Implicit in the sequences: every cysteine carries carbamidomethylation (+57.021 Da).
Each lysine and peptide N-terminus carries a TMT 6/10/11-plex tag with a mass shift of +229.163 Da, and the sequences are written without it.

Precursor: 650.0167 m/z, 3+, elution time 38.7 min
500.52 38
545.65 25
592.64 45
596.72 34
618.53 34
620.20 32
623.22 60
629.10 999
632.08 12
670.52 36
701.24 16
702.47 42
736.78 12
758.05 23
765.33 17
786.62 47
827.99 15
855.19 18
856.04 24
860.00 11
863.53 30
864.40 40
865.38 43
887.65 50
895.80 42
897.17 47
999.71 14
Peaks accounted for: y7^2+ = 500.52; y9^2+ = 592.64; b4 = 618.53; b9^2+ = 702.47; y12^2+ = 758.05; y13^2+ = 786.62; b13^2+ = 887.65; y7 = 999.71
ID: M[+15.9949]GPSFPSPKPGSER
Posterior probability: 0.90
Mods: oxidation on M1; Formula: C80[13C]8H140N20[15N]2O25S; Calculated mass: 1947.0290 Da; Precursor mass error: -0.4 ppm; Bonds covered: 7 of 13; Species: Homo sapiens; Neutral mass: 1947.028 Da

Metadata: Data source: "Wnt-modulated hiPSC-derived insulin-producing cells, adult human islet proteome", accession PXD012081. Taxonomy: Homo sapiens. Sample conditions: run type: fraction series; material: hiPSC-derived pancreatic endocrine cells and adult pancreatic islets (mixed in TMT pool); extract: basic pH reversed-phase peptide fraction. For digestion, trypsin was used. Fragment spectra were generated by CID and measured on Orbitrap Fusion. Fragment tolerance: 0.5 m/z.